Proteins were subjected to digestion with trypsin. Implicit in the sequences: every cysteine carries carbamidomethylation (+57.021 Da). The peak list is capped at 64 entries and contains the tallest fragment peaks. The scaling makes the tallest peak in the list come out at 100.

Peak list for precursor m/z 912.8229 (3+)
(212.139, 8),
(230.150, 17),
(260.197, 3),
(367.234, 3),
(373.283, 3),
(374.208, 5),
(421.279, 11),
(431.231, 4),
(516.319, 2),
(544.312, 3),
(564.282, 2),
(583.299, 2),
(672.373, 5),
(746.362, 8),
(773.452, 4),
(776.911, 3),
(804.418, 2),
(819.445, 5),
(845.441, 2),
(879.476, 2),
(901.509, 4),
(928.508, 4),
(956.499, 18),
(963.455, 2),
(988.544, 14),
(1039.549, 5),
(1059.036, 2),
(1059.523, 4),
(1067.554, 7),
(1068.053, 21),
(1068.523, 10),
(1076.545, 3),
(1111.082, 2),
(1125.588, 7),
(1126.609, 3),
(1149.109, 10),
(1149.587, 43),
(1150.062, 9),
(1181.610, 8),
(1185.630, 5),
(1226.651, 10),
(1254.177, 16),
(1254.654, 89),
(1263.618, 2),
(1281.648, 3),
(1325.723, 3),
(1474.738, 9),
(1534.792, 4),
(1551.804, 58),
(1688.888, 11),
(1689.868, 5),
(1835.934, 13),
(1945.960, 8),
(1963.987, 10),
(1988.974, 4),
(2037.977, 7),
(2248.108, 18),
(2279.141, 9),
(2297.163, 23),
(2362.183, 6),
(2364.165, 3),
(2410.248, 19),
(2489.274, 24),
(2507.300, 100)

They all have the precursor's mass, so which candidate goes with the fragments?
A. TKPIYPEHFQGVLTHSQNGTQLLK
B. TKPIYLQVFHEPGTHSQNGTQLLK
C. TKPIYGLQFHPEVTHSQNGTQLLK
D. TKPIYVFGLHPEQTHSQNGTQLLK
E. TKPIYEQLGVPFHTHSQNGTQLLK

Selected: C, TKPIYGLQFHPEVTHSQNGTQLLK. b and y ions matched in the spectrum: 18 for A, 18 for B, 22 for C, 18 for D and 19 for E.

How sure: 99%
Peak annotations:
| m/z | ion |
|---|---|
| 212.14 | b2-H2O |
| 230.15 | b2 |
| 260.20 | y2 |
| 373.28 | y3 |
| 374.21 | int. PIY |
| 431.23 | int. PIYG |
| 544.31 | int. PIYGL |
| 672.37 | int. PIYGLQ |
| 773.45 | b7 |
| 901.51 | b8 |
| 988.54 | y9 |
| 1059.04 | b19-H2O++ |
| 1059.52 | b19-NH3++ |
| 1067.55 | y19++ |
| 1068.05 | b19++ |
| 1125.59 | y10 |
| 1149.11 | y20++ |
| 1185.63 | b10 |
| 1226.65 | y11 |
| 1254.18 | y22++ |
| 1325.72 | y12 |
| 1534.79 | y14-NH3 |
| 1551.80 | y14 |
| 1688.89 | y15 |
| 1835.93 | b16 |
| 1945.96 | b17-H2O |
| 1963.99 | b17 |
| 2279.14 | y20-H2O |
| 2297.16 | y20 |
| 2364.17 | b21 |
| 2410.25 | y21 |
| 2489.27 | y22-H2O |
| 2507.30 | y22 |